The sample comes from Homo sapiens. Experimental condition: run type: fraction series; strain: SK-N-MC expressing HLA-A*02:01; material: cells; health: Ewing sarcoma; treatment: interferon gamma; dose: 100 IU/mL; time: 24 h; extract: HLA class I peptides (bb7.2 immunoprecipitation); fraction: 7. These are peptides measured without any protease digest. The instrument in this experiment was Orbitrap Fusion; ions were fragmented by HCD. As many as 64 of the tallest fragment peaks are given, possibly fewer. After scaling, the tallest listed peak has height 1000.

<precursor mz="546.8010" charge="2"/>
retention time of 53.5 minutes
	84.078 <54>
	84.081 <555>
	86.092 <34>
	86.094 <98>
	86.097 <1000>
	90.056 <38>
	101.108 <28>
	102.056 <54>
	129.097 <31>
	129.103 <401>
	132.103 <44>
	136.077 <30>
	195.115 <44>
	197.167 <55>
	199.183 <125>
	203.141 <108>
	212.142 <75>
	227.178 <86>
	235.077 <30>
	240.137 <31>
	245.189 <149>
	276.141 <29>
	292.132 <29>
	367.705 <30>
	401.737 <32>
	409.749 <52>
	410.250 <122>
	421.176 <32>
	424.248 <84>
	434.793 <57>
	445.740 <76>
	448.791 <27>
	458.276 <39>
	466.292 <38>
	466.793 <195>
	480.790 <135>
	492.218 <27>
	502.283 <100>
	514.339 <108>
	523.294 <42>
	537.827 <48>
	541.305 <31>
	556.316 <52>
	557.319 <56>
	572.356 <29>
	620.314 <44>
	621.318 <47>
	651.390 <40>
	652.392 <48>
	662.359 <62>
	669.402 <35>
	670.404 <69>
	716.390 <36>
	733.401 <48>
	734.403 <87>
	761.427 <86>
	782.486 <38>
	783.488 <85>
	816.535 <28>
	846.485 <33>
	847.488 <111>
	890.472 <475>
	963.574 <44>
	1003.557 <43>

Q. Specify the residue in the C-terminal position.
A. Alanine, i.e. A.

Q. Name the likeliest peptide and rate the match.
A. KLYQEVEIA, probability 90%

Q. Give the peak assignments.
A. 90.056 [y1+ +A]; 203.141 [y2+ +I]; 662.359 [b5+]; 761.427 [b6+ +V]; 890.472 [b7+ +E]; 445.740 [b7++]; 1003.557 [b8+ +I]; 502.283 [b8++]; 101.108 [a1+]; 421.176 [int(YQE)]; 84.081 [Imm-K-NH3]; 86.097 [Imm-L/I]; 102.056 [Imm-E]; 136.077 [Imm-Y]

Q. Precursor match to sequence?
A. Compared with the calculated m/z (546.8004), the error amounts to +1.1 ppm.

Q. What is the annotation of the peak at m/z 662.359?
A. Ion b5+ is the peak at m/z 662.359: the first 5 residues (KLYQE), charge 1+.

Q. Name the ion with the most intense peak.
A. For m/z 86.097, the assignment is Imm-L/I: the immonium ion of leucine or isoleucine.